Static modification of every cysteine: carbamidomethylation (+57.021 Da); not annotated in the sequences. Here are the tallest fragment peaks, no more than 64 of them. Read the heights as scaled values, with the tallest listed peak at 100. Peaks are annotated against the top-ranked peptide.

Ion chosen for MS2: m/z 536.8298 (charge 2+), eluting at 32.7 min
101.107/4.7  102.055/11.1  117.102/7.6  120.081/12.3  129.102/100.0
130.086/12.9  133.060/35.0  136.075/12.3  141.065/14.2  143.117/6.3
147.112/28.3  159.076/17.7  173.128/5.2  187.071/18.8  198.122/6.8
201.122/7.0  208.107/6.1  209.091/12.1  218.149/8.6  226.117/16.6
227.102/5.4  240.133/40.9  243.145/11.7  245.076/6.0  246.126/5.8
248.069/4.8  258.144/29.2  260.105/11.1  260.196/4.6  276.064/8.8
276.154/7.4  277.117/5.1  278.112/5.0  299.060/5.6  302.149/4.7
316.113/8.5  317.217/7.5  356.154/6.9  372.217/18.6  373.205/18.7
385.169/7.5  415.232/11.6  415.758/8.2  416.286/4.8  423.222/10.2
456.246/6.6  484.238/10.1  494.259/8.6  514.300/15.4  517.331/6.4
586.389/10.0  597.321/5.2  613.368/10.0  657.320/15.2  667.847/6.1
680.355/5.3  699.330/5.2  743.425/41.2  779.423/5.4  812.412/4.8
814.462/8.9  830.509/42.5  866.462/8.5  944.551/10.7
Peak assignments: y1 +K 147.112, y2 +A 218.149, y3 +V 317.217, y4 +V 416.286, y6 +GL 586.389, y8 +PF 830.509, y8^2 415.758, y9 +N 944.551, b2 +KN 243.145, y1-H2O 129.102, y1-NH3 130.086, y2-NH3 201.122, b2-NH3 226.117, a1 101.107, PFG internal 302.149, PFGL internal 415.232, PFGLV internal 514.300, PFGLVV internal 613.368, imm(F) 120.081
Sequence: KNPFGLVVAK (almost certain)
Elemental formula: C51H85N13O12; Precursor mass error: +0.9 ppm; Measured neutral mass: 1071.645 Da; Residues the ladder does not order: P3-F4, G5-L6

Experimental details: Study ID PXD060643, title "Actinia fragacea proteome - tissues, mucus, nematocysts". The sample was sourced from Actinia fragacea. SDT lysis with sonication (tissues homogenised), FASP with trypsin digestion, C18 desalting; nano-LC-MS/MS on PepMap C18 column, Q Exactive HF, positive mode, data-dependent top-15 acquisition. Conditions of this sample: extract: SDT buffer protein extract, trypsin digest. The peptides result from digestion with trypsin. Instrument = Q Exactive HF.